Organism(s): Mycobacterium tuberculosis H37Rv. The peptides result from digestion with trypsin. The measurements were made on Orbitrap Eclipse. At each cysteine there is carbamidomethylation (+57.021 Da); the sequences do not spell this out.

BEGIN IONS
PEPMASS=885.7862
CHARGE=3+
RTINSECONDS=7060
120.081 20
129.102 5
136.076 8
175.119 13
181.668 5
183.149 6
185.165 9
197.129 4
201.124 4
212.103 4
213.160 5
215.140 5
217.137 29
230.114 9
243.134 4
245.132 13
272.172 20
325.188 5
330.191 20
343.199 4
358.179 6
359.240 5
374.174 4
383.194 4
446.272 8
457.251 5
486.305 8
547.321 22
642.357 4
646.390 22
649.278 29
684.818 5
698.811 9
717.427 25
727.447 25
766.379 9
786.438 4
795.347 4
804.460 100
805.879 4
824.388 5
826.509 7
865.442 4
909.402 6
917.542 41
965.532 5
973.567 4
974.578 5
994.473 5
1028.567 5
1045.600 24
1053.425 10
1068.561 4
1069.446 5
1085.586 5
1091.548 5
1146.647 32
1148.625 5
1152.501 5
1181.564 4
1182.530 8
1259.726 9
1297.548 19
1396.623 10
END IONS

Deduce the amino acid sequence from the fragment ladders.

A neutral mass of 2654.337 Da follows from the precursor at m/z 885.7862 with charge 3+.

With water plus a proton (19.018) as the starting point, the y ladder from the C-terminus reads:
y1 175.119: +156.101 = R
y3 359.240: +184.121 = a gap that fits A + L/I (order open)
y4 446.272: +87.032 = S
y5 547.321: +101.049 = T
y6 646.390: +99.069 = V
y7 717.427: +71.037 = A
y8 804.460: +87.033 = S
y9 917.542: +113.082 = L/I
y10 1045.600: +128.058 = Q
y11 1146.647: +101.047 = T
y12 1259.726: +113.079 = L/I
Going from the last y ion to the whole peptide (MH+): 1395.62 = a gap (residues unknown)

For the b series, read from the N-terminus and start from a proton (1.007):
b2 245.132: +244.125 = a gap that fits F + P, or L/I + M (order open)
b3 374.174: +129.042 = E
b? 909.402: +535.228 = a gap (residues unknown)
b? 1069.446: +160.044 = C(+57.02)
b? 1182.530: +113.084 = L/I
b? 1297.548: +115.018 = D
b? 1396.623: +99.075 = V

Reading, N- to C-terminus: [gap 244.125]E[gap 535.228]CLDVLTQLSAVTS[gap 184.121]R (unresolved stretches are given as masses). Each L may be isoleucine.

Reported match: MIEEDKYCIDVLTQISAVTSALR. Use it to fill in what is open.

Gap 244.125 -> MI (244.125)
Gap 535.228 -> EDKY (535.228)
Gap 184.121 -> AL (184.121)
Whole peptide: calculated 2654.330 Da, measured 2654.337.

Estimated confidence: 99%
Peak assignments:
175.119 y1
359.240 y3
446.272 y4
547.321 y5
646.390 y6
717.427 y7
804.460 y8
917.542 y9
1045.600 y10
1146.647 y11
1259.726 y12
245.132 b2
374.174 b3
909.402 b7
1069.446 b8
1182.530 b9
1297.548 b10
649.278 b10++
1396.623 b11
698.811 b11++
805.879 b13++
1028.567 y10-NH3
1068.561 y19-NH3++
217.137 a2
185.165 VL-CO internal
197.129 LT-H2O internal
201.124 IS internal
212.103 TQ-H2O internal
213.160 VL internal
215.140 LT internal
230.114 TQ internal
243.134 IE internal
325.188 LTQ-H2O internal
343.199 LTQ internal
136.076 Y immonium